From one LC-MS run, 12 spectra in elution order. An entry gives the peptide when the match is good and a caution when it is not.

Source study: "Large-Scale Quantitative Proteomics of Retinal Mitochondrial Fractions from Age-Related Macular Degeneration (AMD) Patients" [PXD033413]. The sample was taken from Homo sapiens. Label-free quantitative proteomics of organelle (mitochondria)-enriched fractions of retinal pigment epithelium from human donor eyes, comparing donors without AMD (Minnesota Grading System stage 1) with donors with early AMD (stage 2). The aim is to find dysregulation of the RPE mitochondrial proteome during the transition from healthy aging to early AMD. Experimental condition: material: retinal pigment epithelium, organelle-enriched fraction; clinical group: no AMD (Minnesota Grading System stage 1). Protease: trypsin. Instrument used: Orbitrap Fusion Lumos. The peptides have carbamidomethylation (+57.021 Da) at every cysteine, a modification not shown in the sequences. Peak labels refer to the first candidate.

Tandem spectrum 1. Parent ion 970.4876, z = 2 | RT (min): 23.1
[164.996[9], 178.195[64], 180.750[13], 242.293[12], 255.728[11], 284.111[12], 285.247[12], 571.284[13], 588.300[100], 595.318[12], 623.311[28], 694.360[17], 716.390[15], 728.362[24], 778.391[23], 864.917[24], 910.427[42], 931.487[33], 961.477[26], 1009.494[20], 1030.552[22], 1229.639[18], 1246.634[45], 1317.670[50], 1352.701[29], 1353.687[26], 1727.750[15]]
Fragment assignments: y5 588.300 | a6 595.318 | b6 623.311 | b7 694.360 | y6 716.390 | y14^2+ 778.391 | b9 910.427 | y8 931.487 | p-H2O^2+ 961.477 | b10 1009.494 | y9 1030.552 | y11 1246.634 | y12 1317.670 | b13 1352.701
Match: VIGDTHASEVSQKPNTEK (probable)
Explained intensity: 65%
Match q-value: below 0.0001

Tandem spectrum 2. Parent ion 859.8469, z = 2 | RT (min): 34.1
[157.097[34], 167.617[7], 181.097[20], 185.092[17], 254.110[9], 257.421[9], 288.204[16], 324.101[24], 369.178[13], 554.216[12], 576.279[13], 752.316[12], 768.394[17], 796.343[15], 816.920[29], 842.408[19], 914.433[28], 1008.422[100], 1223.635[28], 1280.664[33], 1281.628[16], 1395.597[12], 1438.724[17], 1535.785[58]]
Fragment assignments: b2 324.101 | y4 554.216 | y6 796.343 | y8 1008.422 | y12 1395.597
Match: YCNSSVPDLEHCHT (probable)
Explained intensity: 29%
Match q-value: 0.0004

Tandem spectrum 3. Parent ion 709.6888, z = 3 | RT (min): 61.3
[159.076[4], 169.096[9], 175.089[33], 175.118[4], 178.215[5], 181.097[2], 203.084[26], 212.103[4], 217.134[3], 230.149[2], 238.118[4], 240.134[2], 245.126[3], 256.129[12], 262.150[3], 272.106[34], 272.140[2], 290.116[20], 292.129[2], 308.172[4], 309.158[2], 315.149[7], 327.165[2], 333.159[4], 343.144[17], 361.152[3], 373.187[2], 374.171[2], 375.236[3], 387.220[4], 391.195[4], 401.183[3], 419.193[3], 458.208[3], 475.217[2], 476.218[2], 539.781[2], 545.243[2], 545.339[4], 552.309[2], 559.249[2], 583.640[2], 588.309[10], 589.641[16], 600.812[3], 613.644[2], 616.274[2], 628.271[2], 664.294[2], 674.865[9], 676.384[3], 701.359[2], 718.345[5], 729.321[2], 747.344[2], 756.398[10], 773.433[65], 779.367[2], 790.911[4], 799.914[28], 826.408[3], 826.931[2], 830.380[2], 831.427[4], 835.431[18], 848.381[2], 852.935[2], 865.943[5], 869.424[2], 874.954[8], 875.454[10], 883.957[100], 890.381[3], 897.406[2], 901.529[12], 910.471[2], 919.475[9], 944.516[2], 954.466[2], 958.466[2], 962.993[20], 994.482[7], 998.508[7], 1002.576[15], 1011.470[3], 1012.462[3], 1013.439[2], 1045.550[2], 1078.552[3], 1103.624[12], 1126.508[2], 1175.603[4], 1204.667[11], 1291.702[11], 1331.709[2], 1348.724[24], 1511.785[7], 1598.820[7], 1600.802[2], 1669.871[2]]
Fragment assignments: int. AS 159.076 | int. AP 169.096 | a2 175.089 | y1 175.118 | b2 203.084 | int. TK 230.149 | int. SAP-H2O 238.118 | int. APA 240.134 | y2-NH3 245.126 | int. SAP 256.129 | y2 262.150 | b3-H2O 272.106 | b3 290.116 | int. ASAP 327.165 | a4 333.159 | b4-H2O 343.144 | b4 361.152 | y3 375.236 | y7^2+ 387.220 | int. PASY 419.193 | b5 458.208 | y5 545.339 | y10^2+ 552.309 | b7 616.274 | y13^2+ 674.865 | y6 676.384 | y14^2+ 756.398 | y7 773.433 | y15-H2O^2+ 790.911 | y15^2+ 799.914 | y16^2+ 835.431 | y17-H2O^2+ 874.954 | y17-H2O^2+ M+1 875.454 | y17^2+ 883.957 | y8 901.529 | y18-H2O^2+ 910.471 | y18^2+ 919.475 | y19^2+ 962.993 | y20^2+ 998.508 | y9 1002.576 | y10 1103.624 | y11 1204.667 | y12 1291.702 | y13-NH3 1331.709 | y13 1348.724 | y14 1511.785 | y15 1598.820
Match: MASAPASYGSTTTKPMGLLSR (secure)
Explained intensity: 78%
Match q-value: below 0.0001

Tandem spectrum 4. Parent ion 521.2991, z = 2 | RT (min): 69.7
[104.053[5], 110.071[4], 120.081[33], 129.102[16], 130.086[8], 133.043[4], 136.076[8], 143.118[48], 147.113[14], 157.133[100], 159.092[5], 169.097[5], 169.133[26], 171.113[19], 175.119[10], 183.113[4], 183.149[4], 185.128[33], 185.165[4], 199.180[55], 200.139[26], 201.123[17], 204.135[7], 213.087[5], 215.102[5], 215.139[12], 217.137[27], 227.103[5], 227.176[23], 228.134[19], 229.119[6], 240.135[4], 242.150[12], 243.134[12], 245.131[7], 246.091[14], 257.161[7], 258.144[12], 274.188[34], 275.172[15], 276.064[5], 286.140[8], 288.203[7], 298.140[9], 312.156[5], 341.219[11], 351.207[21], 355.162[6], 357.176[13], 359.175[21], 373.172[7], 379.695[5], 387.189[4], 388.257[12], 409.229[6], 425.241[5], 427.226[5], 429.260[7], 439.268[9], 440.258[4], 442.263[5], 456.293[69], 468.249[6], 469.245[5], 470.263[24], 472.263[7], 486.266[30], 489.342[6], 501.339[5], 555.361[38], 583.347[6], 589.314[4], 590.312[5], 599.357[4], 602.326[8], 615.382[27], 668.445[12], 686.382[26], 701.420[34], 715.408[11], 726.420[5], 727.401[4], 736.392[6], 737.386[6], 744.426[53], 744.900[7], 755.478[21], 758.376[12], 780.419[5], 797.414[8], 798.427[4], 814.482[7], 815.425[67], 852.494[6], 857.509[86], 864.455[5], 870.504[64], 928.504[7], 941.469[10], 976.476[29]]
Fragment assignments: y1 175.119 | a2 199.180 | b2 227.176 | y2-NH3 257.161 | y2 274.188 | b4-H2O 425.241 | y4-NH3 469.245 | y4 486.266 | y5 599.357 | y6 686.382 | y7-H2O 797.414 | y7 815.425 | y8 928.504
Match: LLESLPDVR (secure)
Explained intensity: 18%
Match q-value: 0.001
Likely also present: AIIENLIQK, charge 2, m/z 521.32; its peaks: y1 147.113 | b2 185.128 | y2 275.172 | y3 388.257 | y4 501.339 | y5 615.382 | y6 744.426 | y7 857.509

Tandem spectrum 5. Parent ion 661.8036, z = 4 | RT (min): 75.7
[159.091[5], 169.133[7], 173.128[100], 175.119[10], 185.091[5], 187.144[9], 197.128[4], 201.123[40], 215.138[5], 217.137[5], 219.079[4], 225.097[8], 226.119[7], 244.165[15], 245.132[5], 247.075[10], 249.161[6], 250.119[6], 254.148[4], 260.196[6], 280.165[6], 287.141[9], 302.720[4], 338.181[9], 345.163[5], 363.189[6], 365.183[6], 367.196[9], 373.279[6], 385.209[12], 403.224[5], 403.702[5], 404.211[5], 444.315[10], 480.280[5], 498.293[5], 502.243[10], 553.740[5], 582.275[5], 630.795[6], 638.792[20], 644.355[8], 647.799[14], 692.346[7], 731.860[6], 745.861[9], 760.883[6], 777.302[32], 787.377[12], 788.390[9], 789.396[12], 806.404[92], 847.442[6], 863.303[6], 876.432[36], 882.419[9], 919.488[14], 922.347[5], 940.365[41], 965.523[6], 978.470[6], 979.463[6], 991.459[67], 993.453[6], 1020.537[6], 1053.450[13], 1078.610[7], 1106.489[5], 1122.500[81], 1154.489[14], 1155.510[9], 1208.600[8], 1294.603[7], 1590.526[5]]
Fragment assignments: y3 365.183 | y4 502.243 | b11-H2O^2+ 638.792 | b11^2+ 647.799 | b13^2+ 745.861 | y6 777.302 | b14-H2O^2+ 787.377 | b7 882.419 | y7-H2O 922.347 | y7 940.365 | y8 1053.450 | b9 1106.489 | y9 1154.489 | b11 1294.603
Match: KFCFDAISHTSPVTLYDCHSMK (probable)
Explained intensity: 20%
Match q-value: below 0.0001

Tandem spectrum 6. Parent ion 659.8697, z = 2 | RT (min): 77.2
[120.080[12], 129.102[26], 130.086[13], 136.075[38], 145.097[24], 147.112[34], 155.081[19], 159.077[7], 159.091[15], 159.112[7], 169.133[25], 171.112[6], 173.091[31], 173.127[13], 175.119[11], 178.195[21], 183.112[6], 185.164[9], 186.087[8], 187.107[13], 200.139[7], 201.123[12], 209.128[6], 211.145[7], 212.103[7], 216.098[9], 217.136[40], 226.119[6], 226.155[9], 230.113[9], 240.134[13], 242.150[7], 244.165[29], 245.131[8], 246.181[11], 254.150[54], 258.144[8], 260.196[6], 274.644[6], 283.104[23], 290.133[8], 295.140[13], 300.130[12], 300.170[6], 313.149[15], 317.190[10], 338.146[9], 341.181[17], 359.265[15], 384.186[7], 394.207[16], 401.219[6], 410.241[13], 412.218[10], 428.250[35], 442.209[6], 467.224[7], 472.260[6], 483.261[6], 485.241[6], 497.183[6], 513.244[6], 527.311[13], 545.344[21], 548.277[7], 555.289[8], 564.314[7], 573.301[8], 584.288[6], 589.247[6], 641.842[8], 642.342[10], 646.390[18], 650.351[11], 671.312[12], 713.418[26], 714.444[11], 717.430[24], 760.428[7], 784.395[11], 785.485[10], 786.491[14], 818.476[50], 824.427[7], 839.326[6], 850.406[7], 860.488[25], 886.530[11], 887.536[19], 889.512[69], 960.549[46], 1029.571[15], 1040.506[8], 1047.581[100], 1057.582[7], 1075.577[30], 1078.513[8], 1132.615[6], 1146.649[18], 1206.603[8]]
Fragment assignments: y1-H2O 129.102 | y1-NH3 130.086 | a2 145.097 | y1 147.112 | b2-H2O 155.081 | int. SA 159.077 | immonium W 159.091 | int. VS-CO 159.112 | b2 173.091 | int. TV-CO 173.127 | int. TV-H2O 183.112 | int. VS 187.107 | int. TV 201.123 | int. SAA-H2O 212.103 | int. SAA 230.113 | int. VSA-H2O 240.134 | a3 244.165 | y2 246.181 | b3-H2O 254.150 | int. VSA 258.144 | int. WL 300.170 | b4-H2O 341.181 | y3 359.265 | int. TWL 401.219 | b5-H2O 412.218 | y9-NH3^2+ 472.260 | y4 545.344 | y5 646.390 | y6 717.430 | y7 818.476 | y8 889.512 | y9 960.549 | y10-H2O 1029.571 | y10 1047.581 | y11 1146.649
Match: ATVSAATATWLVK (secure)
Explained intensity: 50%
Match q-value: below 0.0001
Likely also present: QGNMTAALQAALK, charge 2, m/z 658.85; its peaks: b2 186.087 | y2 260.196 | b3 300.130 | y7 714.444 | y8 785.485 | y9 886.530

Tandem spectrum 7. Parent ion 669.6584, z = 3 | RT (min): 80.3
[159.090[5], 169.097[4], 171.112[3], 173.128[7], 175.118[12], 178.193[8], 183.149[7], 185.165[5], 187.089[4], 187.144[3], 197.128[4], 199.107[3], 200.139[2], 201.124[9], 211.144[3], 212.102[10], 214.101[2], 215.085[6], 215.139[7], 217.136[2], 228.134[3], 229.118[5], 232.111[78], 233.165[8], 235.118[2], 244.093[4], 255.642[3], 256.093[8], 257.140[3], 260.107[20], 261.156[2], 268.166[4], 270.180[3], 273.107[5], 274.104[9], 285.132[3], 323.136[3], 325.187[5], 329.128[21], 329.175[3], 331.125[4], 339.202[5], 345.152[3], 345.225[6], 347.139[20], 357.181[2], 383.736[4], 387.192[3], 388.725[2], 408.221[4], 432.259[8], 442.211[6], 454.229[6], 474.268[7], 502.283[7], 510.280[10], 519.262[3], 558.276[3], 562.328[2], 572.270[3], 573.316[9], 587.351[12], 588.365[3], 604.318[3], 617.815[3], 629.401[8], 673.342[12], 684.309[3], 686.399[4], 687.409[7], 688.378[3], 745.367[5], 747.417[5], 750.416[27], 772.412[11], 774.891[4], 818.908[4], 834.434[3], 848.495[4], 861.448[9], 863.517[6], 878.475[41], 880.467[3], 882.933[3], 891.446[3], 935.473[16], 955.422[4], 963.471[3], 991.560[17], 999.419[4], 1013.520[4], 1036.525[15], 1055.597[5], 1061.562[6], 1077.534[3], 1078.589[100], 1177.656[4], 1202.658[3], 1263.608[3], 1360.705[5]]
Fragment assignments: y1 175.118 | y4^2+ 255.642 | b3-H2O 256.093 | b3 274.104 | b4 387.192 | y4 510.280 | y5 673.342 | y12^2+ 745.367 | y6 772.412 | y7 935.473 | y8 1036.525 | y11 1360.705
Match: ASDIMEPNLTYVYPHTR (probable)
Explained intensity: 14%
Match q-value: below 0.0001

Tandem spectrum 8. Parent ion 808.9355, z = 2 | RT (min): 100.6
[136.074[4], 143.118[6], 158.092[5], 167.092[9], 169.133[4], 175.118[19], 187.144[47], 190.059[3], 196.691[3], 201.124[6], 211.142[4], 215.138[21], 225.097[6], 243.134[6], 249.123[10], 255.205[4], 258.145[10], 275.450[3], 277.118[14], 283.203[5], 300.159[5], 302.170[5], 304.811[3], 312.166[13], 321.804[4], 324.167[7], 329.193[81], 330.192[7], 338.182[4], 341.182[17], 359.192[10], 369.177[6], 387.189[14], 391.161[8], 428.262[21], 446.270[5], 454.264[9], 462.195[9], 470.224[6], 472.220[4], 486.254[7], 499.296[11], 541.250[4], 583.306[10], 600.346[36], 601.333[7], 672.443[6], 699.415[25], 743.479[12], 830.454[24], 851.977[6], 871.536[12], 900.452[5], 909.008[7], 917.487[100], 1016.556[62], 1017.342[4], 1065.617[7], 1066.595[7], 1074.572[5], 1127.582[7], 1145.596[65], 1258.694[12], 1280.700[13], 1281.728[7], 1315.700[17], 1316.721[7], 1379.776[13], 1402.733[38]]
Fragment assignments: y1-NH3 158.092 | y1 175.118 | a2 187.144 | int. LS 201.124 | b2 215.138 | int. LE 243.134 | int. LSG 258.145 | b3 302.170 | y3-NH3 312.166 | y3 329.193 | b4-H2O 341.182 | b4 359.192 | int. SGLE 387.189 | y4 428.262 | b5-H2O 454.264 | y5 499.296 | b6-H2O 583.306 | y6 600.346 | y7 699.415 | y8 830.454 | b9-H2O 900.452 | y9 917.487 | y10 1016.556 | y11-H2O 1127.582 | y11 1145.596 | y13 1315.700 | y14 1402.733
Match: TLSGLEVSMVTAVPGR (secure)
Explained intensity: 71%
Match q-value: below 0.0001

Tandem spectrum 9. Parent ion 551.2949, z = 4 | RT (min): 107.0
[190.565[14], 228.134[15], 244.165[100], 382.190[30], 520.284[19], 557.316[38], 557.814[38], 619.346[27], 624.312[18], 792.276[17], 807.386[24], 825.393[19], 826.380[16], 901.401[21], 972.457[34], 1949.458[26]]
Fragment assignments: int. VQ 228.134 | y2 244.165 | b3 382.190 | y9-H2O^2+ 557.316 | y9-NH3^2+ 557.814 | b5 624.312 | b7-H2O 807.386 | b7 825.393 | b8 972.457
Match: MIHLESNFVQFKEELLPK (probable)
Explained intensity: 69%
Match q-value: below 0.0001

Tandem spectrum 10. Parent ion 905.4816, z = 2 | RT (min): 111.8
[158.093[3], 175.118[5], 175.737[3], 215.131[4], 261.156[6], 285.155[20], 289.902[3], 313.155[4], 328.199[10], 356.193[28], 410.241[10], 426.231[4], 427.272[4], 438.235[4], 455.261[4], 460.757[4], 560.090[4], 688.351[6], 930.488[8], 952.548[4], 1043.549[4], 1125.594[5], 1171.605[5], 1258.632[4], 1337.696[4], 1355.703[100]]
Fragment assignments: y2 261.156 | y4-NH3 438.235 | y4 455.261 | y10 1043.549 | b13-H2O 1337.696 | b13 1355.703
Match: RTLSDPPSPLPHGPPNK (uncertain) / SRPLANGHPILNNNHR (outside chance)
The evidence is split between these peptides.

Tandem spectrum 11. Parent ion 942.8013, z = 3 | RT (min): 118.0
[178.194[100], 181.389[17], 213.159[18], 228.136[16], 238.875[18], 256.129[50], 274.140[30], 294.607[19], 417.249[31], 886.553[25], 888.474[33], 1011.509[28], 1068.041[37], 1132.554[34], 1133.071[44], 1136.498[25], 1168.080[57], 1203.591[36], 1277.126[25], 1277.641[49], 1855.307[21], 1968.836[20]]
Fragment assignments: int. LV 213.159 | b3-H2O 256.129 | b3 274.140 | y4 417.249 | y8 886.553 | y16^2+ 888.474 | y18^2+ 1011.509 | y19^2+ 1068.041 | y20^2+ 1132.554 | y21^2+ 1168.080 | y22^2+ 1203.591 | y23^2+ 1277.126
Match: SSVFAAEIMDAFDRSPTDKELVAQAK (probable)
Explained intensity: 55%
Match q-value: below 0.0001

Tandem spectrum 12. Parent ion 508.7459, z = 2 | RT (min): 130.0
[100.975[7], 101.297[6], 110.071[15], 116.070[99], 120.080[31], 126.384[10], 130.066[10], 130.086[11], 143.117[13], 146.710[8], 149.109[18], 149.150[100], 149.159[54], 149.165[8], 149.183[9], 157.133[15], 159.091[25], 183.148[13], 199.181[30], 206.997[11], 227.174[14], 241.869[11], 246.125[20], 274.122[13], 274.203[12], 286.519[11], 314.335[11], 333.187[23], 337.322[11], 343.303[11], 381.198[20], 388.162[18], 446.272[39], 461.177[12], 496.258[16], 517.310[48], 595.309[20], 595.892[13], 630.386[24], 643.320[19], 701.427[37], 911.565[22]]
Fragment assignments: y1 116.070 | immonium W 159.091 | a2 246.125 | b2 274.122 | b3 388.162
Match: CLNVDWIP (probable)
Explained intensity: 19%
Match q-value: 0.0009
Likely also present: LLDPSSPLALALSAR, charge 3, m/z 508.63; its peaks: b2 227.174 | y3 333.187 | y4 446.272 | y5 517.310 | y7 701.427 | y9 911.565